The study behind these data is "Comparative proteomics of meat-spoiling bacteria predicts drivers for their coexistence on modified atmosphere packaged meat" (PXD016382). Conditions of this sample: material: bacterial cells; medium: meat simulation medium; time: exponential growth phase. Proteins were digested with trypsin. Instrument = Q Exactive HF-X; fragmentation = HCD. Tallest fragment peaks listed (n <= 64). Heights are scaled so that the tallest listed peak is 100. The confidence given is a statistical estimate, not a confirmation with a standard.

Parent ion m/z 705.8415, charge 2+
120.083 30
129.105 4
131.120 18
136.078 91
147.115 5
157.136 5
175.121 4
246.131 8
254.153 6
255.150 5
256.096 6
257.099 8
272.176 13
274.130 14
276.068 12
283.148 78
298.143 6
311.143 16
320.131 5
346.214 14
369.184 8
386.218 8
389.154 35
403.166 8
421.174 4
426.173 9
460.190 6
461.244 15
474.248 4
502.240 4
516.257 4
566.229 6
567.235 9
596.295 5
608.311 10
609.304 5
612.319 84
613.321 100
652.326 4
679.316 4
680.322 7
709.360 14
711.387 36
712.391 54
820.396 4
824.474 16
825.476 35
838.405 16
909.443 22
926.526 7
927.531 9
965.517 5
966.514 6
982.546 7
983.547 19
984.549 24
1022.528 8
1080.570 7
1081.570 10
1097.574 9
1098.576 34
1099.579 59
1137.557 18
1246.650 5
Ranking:
- LC[Carbamidomethyl]DLAETFN[Deamidated]GAAK (near certain, 99%)
Modifications: carbamidomethylation on C2 and deamidation on N9
Theoretical neutral mass: 1409.6497 Da
Error: +13.3 ppm
Share of listed intensity explained: 19%
Backbone bonds with an ion: 9 of 12
Neutral mass: 1409.668 Da
Stretches of unproven order: L1-C2, G10-A12
Peak identities:
- y1, 147.115
- y4, 346.214
- y5, 461.244
- y6, 608.311
- y7, 709.360
- y8, 838.405
- y9, 909.443
- y10, 1022.528
- y11, 1137.557
- b3, 389.154
- b4, 502.240
- y1-18, 129.105
- y8-18, 820.396
- a2, 246.131
- a4, 474.248
- F immonium, 120.083